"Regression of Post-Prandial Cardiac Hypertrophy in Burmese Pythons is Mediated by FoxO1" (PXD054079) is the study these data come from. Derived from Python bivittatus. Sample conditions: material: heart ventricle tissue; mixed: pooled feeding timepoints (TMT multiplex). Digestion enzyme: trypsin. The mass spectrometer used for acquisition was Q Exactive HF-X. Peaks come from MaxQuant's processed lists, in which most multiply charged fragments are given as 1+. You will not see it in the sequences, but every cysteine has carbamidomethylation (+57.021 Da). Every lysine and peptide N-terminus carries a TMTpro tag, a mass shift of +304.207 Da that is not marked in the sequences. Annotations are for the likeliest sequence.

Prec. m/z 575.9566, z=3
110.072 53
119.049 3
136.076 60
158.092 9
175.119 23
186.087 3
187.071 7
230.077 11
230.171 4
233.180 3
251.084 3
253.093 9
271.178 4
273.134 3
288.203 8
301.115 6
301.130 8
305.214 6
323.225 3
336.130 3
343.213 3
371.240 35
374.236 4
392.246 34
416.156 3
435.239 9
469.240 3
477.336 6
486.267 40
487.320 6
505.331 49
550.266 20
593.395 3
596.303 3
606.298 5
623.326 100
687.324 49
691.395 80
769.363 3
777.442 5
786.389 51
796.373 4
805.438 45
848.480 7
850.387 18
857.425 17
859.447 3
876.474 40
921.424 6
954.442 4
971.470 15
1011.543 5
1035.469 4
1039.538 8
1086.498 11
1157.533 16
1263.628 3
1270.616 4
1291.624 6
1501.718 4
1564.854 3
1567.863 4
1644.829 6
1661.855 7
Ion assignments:
110.07 → H immonium
136.08 → Y immonium
158.09 → y1-NH3+
175.12 → y1+
186.09 → internal NA
187.07 → internal AD
230.08 → internal DN
253.09 → internal HD
271.18 → y2-NH3+
273.13 → internal YH-CO
288.20 → y2+
301.12 → internal ADN
301.13 → internal YH
305.21 → cleaved tag
371.24 → y3-CH4SO+
392.25 → b1+
416.16 → internal YHD
435.24 → y3+
477.34 → a2+
486.27 → y4-CH4SO+
487.32 → b2-H2O+
505.33 → b2+
550.27 → y4+
623.33 → y5-CH4SO+
687.32 → y5+
691.40 → b4+
777.44 → a5+
786.39 → y6-CH4SO+
805.44 → b5+
848.48 → a6+
850.39 → y6+
857.43 → y7-CH4SO+
859.45 → b6-NH3+
876.47 → b6+
921.42 → y7+
971.47 → y8-CH4SO+
1011.54 → a7+
1035.47 → y8+
1039.54 → b7+
1086.50 → y9-CH4SO+
1157.53 → y10-CH4SO+
1263.63 → a9+
1270.62 → y11-CH4SO+
1291.62 → b9+
Leading candidate: SIADNAYHDM(ox)LR
Conf.: firm, 99%
Lower-ranked matches: none
Monoisotopic mass: 1724.8477 Da
Mass error: +0.2 ppm
Backbone bonds with an ion: 10 of 11
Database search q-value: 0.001
From protein: Myosin heavy chain, cardiac muscle isoform isoform X3 (LOC103050634, A0A9F2QWV4)
Location: 243-254
Order not fixed by the main ion series: A3-D4